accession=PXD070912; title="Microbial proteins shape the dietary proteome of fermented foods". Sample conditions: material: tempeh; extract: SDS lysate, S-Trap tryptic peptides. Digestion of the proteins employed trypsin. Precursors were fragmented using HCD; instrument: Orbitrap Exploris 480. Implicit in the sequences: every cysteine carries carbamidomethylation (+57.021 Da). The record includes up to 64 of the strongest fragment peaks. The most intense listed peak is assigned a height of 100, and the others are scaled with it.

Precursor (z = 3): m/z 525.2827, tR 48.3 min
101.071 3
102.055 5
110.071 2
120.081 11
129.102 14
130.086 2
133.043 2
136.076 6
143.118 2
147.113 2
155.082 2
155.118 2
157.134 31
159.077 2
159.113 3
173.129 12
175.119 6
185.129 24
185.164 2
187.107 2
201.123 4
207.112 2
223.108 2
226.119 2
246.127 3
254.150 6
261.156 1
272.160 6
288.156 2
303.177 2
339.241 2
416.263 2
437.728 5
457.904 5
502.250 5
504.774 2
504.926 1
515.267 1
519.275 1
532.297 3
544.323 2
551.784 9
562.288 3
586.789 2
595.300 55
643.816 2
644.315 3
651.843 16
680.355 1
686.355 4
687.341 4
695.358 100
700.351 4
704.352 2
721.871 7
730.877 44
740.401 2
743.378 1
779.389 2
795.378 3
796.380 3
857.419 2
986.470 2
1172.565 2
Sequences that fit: {"LASISVENVESNRR": "confident"}
Explained intensity: 78%
Order not fixed by the main ion series: N8-E10, S11-R13
Assignments: Imm-E at 102.055 | a2 at 157.134 | int AS at 159.077 | int SV-CO at 159.113 | int SI-CO at 173.129 | y1 at 175.119 | b2 at 185.129 | int SV at 187.107 | int SI at 201.123 | b3-H2O at 254.150 | b3 at 272.160 | int SIS at 288.156 | y7²⁺ at 437.728 | y8²⁺ at 502.250 | y4-NH3 at 515.267 | p-H2O³⁺ at 519.275 | y4 at 532.297 | y9²⁺ at 551.784 | y10-NH3²⁺ at 586.789 | y10²⁺ at 595.300 | y5-NH3 at 644.315 | y11²⁺ at 651.843 | y12-H2O²⁺ at 686.355 | y12²⁺ at 695.358 | y13-H2O²⁺ at 721.871 | y13²⁺ at 730.877 | y6-NH3 at 743.378 | y7-NH3 at 857.419 | y8-NH3 at 986.470 | y10-NH3 at 1172.565